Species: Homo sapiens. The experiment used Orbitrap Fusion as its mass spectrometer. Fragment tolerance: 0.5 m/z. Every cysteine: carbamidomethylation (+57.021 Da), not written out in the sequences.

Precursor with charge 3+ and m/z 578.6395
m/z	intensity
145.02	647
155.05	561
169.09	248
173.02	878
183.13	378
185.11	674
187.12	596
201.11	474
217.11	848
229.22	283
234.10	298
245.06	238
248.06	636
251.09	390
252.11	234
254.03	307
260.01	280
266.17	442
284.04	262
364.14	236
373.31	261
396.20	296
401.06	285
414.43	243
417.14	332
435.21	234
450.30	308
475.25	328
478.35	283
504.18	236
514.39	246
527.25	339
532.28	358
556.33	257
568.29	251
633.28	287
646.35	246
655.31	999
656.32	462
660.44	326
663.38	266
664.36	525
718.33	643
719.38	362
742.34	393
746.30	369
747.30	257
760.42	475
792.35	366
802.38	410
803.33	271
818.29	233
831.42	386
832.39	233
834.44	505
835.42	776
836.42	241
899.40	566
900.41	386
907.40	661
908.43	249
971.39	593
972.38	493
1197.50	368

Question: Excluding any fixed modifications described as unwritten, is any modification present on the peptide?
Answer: Yes, it bears a heavy SILAC label on K5 and a heavy SILAC label on K16.

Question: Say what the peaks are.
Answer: 155.05 = y1 +K(+8.01), 396.20 = y3 +LQ, 568.29 = y5 +GD, 655.31 = y6 +S, 802.38 = y7 +F, 899.40 = y8 +P, 450.30 = y8^2+, 1197.50 = y11 +PSN, 173.02 = b2 +AT, 401.06 = b4 +VE, 835.42 = b8, 145.02 = a2, 656.32 = y6 isotope, 803.33 = y7 isotope, 836.42 = b8 isotope, 900.41 = y8 isotope

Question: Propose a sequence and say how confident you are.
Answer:
#1 ATVEK(+8.01)PSNPFSGDLQK(+8.01) (99%)

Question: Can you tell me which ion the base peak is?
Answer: Ion y6 is the peak at m/z 655.31: the last 6 residues (SGDLQK), charge 1+.

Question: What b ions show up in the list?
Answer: b2, b4 and b8.